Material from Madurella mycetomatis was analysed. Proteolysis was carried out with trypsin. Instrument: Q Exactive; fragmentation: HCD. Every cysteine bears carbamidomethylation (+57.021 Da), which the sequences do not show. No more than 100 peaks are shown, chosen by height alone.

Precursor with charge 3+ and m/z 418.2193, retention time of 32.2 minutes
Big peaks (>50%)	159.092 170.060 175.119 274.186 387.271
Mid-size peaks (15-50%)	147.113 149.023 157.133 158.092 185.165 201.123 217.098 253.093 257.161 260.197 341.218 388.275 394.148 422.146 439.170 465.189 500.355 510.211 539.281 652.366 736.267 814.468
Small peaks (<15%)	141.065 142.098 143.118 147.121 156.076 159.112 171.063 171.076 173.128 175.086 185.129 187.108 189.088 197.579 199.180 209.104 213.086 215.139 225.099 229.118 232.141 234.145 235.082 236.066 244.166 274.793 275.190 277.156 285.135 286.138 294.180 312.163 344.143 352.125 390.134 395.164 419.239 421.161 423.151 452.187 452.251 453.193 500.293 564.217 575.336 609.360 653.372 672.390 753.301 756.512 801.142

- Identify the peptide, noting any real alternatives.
  WDHAAGDLIVR
Assignment confidence: near certain, 99%

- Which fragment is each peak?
    175.119 y1
  274.186 y2
  387.271 y3
  500.355 y4
  672.390 y6
  814.468 y8
  439.170 b3
  510.211 b4
  753.301 b7
  158.092 y1-NH3
  257.161 y2-NH3
  421.161 b3-H2O
  286.138 int GDL
  395.164 int DHAA
  159.092 immonium W
  275.190 y2 M+1
  388.275 y3 M+1

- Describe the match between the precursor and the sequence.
  The m/z should be 418.2193 in theory, so the error is 0.0 ppm.

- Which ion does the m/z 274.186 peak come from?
  m/z 274.186 = y2; the last 2 residues (VR), charge 1+.